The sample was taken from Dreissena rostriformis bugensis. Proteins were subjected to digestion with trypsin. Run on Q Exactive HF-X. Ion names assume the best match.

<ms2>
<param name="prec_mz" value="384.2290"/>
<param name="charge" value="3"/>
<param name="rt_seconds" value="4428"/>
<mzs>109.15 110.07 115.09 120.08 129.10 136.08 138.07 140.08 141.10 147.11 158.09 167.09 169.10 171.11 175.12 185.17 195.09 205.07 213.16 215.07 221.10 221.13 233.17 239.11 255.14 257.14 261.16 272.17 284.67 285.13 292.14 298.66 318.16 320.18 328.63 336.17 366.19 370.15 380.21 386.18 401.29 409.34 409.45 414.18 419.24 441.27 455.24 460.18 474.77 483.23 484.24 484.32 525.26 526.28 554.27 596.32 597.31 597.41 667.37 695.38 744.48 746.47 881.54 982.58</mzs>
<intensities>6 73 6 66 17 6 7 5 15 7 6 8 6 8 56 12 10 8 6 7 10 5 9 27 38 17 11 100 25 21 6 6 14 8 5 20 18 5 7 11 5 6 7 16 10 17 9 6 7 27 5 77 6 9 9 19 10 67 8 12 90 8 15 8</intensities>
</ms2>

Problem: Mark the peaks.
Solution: y1 at 175.12 | y2 at 272.17 | y4 at 484.32 | y5 at 597.41 | y6 at 744.48 | y7 at 881.54 | y7++ at 441.27 | y8 at 982.58 | b2 at 169.10 | b5 at 554.27 | b6 at 667.37 | y1-NH3 at 158.09 | y2-NH3 at 255.14 | a2 at 141.10 | a5 at 526.28 | internal-LV-CO at 185.17 | internal-LV at 213.16 | internal-TH-H2O at 221.10 | internal-FL-CO at 233.17 | internal-TH at 239.11 | internal-HF-CO at 257.14 | internal-FL at 261.16 | internal-HF at 285.13 | internal-PTH-H2O at 318.16 | internal-PTH at 336.17 | internal-THF at 386.18 | internal-PTHF at 483.23 | internal-PTHFL at 596.32 | internal-PTHFLV at 695.38 | imm. H at 110.07 | imm. F at 120.08

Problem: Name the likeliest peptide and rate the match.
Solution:
1) APTHFLVIPR [confident, 99%]

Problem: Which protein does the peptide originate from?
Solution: HIT domain-containing protein (DPMN_033274, A0A9D4M5F1, Dreissena polymorpha), residues 48 to 57 (shared; other genes: 1).

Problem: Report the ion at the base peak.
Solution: The peak at m/z 272.17 is assigned to y2, which represents the last 2 residues (PR), charge 1+.

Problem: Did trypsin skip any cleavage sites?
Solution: It has none.

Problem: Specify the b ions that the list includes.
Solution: b2, b5 and b6.